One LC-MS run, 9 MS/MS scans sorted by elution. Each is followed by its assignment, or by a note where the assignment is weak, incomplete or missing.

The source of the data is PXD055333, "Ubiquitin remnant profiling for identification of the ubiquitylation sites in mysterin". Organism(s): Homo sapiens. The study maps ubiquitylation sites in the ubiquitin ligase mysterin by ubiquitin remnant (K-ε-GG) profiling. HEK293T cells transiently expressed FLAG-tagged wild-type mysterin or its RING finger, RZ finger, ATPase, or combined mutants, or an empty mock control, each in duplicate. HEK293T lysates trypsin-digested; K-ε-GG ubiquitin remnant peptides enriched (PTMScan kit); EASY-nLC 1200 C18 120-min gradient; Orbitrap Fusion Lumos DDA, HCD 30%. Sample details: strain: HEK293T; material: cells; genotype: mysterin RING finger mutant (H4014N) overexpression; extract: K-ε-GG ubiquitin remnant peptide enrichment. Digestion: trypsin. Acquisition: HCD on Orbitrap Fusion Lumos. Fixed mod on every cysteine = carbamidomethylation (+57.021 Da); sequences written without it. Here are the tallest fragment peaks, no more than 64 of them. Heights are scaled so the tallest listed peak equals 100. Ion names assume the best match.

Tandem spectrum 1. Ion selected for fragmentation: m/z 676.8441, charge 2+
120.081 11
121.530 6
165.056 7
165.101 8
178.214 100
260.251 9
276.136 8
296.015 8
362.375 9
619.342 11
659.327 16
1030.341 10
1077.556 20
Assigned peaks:
619.342 y7+
1077.556 y10+ +SEK(gg)
276.136 b2+ +FQ
120.081 imm(F)
Interpretation: FQSEK(gg)AAGSVSK, 60%; else other, 40%

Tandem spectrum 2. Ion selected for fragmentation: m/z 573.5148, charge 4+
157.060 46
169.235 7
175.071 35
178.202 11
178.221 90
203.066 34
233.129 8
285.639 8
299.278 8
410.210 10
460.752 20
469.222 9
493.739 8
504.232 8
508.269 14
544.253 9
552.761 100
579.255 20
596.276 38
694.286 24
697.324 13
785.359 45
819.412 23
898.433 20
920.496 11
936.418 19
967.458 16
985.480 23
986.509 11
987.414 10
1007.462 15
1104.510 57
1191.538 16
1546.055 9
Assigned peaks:
579.255 y5+
694.286 y6+ +D
936.418 y7+ +K(gg)
1007.462 y8+ +A
504.232 y8++
1104.510 y9+ +P
552.761 y9++
1191.538 y10+ +S
596.276 y10++
203.066 b2+ +SD
987.414 b10+
544.253 y9-NH3++
175.071 a2+
469.222 int. PYHA
Interpretation: SDPYHATSGALSPAK(gg)DCGSQK, 90%
Mods: a diglycine remnant of ubiquitin on K15
Theoretical neutral mass: 2290.0284 Da
Backbone bonds with an ion: 8 of 20
Protein's organism: Homo sapiens

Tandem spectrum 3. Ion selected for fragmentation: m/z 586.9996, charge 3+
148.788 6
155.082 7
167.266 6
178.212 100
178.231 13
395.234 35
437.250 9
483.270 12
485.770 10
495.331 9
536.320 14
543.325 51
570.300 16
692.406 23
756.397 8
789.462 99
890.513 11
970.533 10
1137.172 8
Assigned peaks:
437.250 y3+ +YVR
536.320 y4+ +V
692.406 y6+ +GV
789.462 y7+ +P
395.234 y7++
890.513 y8+ +T
756.397 b5+
970.533 b7+ +LT
485.770 b7++
155.082 int. PG
Interpretation: K(gg)KQEQLTPGVVYVR, 70%; else KK(gg)QEQLTPGVVYVR, 20%
The fragments leave the site open.
Protein's organism: Homo sapiens

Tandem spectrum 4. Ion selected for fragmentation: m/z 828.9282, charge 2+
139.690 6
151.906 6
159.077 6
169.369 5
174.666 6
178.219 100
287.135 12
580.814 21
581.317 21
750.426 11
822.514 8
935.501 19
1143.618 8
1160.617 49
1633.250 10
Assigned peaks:
750.426 y5+
935.501 y7+ +NA
1160.617 y9+ +PQ
580.814 y9++
287.135 int. TGQ
581.317 y9++ isotope
Interpretation: (pyro)-QVTGQPQNASFVK(gg)R, 60%; else other, 40%

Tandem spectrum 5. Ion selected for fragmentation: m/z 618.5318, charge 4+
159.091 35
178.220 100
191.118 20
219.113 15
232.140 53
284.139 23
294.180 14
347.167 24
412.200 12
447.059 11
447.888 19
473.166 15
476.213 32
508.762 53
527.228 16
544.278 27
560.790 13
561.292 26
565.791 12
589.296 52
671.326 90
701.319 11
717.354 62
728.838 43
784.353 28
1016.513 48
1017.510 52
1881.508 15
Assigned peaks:
561.292 y4+
671.326 y11++
447.888 y11+++
728.838 y12++ +D
701.319 b6+
544.278 y4-NH3+
784.353 y13-NH3++
473.166 b4-H2O+
412.200 int. PWQ
527.228 int. PWQD
159.091 imm(W)
Interpretation: WCGSIPWQDPDSKEHSVSNK(gg), 35%; else WCGSIPWQDPDSK(gg)EHSVSNK, 25%; else other, 40%
The fragments leave the site open.

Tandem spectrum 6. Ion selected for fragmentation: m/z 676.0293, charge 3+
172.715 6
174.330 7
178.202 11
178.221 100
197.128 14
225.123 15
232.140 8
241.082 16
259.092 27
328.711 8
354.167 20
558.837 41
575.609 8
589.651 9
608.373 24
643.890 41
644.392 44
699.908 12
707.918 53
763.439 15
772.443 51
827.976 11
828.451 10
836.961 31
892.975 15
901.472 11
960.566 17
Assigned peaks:
232.140 y2+ +GR
960.566 y7+
558.837 y8++ +R
608.373 y9++ +V
643.890 y10++ +A
707.918 y11++ +Q
772.443 y12++ +E
836.961 y13++ +E
901.472 y14++ +E
225.123 b2+ +(pyro)-QL
354.167 b3+ +E
763.439 y12-H2O++
828.451 y13-NH3++
892.975 y14-NH3++
197.128 a2+
241.082 int. EE-H2O
259.092 int. EE
644.392 y10++ isotope
Interpretation: (pyro)-QLEEEQAVRPK(gg)YLLGR, 99%
Mods: cyclisation to pyroglutamate on the N-terminus and a diglycine remnant of ubiquitin on K11
Theoretical neutral mass: 2025.0643 Da
Backbone bonds with an ion: 9 of 15
Protein's organism: Homo sapiens

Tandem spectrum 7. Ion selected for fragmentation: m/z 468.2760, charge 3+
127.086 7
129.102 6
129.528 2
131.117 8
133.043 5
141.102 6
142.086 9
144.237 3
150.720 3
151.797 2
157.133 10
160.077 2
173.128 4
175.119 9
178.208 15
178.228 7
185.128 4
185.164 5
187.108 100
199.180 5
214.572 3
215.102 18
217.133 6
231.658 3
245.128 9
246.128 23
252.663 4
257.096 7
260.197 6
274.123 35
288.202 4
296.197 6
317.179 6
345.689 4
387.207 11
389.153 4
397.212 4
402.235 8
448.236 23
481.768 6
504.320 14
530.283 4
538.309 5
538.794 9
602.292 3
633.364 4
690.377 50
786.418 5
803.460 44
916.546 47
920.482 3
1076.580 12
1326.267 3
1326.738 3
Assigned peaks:
260.197 y2+ +LK
504.320 y4+ +PF
252.663 y4++
185.128 b2+ +AI
786.418 b6+
129.102 y1-H2O+
157.133 a2+
Interpretation: AIMK(gg)EVIPFLK, 90%
Mods: a diglycine remnant of ubiquitin on K4
Theoretical neutral mass: 1401.8054 Da
Backbone bonds with an ion: 4 of 10
Protein's organism: Homo sapiens

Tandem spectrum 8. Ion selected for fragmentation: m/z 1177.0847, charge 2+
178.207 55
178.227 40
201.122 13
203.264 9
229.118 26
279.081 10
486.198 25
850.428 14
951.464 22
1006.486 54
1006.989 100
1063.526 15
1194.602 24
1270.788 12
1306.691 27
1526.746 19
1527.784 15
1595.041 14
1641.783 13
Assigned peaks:
850.428 y8+
951.464 y9+ +T
1306.691 y11+ +LK(gg)
1526.746 y13+ +GY
1641.783 y14+ +D
1006.486 y17++ +PCL
229.118 b2+ +DI
201.122 a2+
486.198 int. PCLD
1006.989 y17++ isotope
Interpretation: DILPCLDGYLK(gg)TSALSDETK, 90%
Mods: a diglycine remnant of ubiquitin on K11
Theoretical neutral mass: 2352.1519 Da
Backbone bonds with an ion: 7 of 19
Protein's organism: Homo sapiens

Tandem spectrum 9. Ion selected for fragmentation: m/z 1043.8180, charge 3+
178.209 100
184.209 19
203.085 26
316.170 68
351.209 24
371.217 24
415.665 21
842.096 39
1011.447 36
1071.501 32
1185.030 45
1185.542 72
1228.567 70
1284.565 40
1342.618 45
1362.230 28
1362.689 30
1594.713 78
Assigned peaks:
1011.447 y7+
1594.713 y11+
1185.030 y18++
1228.567 y19++ +S
203.085 b2+ +MA
316.170 b3+ +I
1185.542 y18++ isotope
Interpretation: MAIMVQSPMFDGKVPHWYHFSCFWK, 90%
Mods: only the fixed ones
Theoretical neutral mass: 3128.4322 Da
Backbone bonds with an ion: 6 of 24
Protein's organism: Homo sapiens